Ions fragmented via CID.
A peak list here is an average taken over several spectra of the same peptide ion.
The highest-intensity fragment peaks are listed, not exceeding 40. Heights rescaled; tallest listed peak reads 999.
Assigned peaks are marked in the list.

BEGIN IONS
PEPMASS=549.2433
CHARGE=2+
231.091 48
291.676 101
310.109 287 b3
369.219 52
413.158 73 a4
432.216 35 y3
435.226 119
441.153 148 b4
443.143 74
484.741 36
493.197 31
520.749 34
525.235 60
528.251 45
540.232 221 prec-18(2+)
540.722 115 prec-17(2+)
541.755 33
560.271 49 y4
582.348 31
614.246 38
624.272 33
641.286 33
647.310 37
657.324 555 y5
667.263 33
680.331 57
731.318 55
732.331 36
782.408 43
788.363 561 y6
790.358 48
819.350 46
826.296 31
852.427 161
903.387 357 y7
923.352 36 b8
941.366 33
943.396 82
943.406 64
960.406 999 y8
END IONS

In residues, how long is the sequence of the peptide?
The peptide has 9 residues.

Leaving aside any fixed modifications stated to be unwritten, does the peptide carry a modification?
None to report.

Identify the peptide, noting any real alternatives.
{"HGDMPQQER": "firm, 99%"}